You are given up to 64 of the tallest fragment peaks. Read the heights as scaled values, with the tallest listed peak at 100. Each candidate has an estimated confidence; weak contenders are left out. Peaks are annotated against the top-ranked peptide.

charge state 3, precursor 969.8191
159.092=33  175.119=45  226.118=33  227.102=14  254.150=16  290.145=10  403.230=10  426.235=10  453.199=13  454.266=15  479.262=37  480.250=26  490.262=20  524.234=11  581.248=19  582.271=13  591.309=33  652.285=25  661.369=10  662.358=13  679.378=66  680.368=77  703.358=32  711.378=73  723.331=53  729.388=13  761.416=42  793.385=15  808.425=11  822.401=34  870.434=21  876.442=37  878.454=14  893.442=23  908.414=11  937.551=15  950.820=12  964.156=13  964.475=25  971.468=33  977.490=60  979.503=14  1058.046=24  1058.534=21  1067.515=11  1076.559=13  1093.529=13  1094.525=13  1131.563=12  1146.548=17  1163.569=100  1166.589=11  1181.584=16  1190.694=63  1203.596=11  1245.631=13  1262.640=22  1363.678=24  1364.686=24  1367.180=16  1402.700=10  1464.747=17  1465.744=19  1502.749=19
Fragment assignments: y1 (175.119); y2 (290.145); y11 2+ (703.358); y6 (793.385); b14 2+ (808.425); b7 (870.434); y7 (908.414); precursor-NH3 3+ (964.156); b8 (971.468); b18 2+ (1058.046); b19 2+ (1131.563); b21 2+ (1245.631); b23 2+ (1367.180); b13 (1502.749)
Potential peptides: {"[+57.0215]-LEGERDITLGFVDLLRDDFVEQDR": 0.10, "LEGERD[+57.0215]ITLGFVDLLRDDFVEQDR": 0.05, "LE[+57.0215]GERDITLGFVDLLRDDFVEQDR": 0.05, "LEGE[+57.0215]RDITLGFVDLLRDDFVEQDR": 0.05}
Localization is not certain.

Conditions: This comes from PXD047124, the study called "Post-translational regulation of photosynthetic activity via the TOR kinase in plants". Sample from Nicotiana benthamiana. The study asks how TOR kinase regulates the chloroplast ppGpp synthase RSH3. Proteomic runs in Nicotiana benthamiana leaves test proximity labelling of proteins by TurboID-LST8 against a TurboID-YFP control (with or without co-expressed RSH3-GFP, 30 min or 2 h biotin). They also map phosphosites on immunoprecipitated RSH3 N-terminal region-GFP after TOR inhibition with AZD-8055 or a mock control. Experimental condition: material: leaf; treatment: AZD-8055 (TOR inhibitor); dose: 10 µM. Proteins were digested with trypsin. Acquired on Q Exactive with HCD.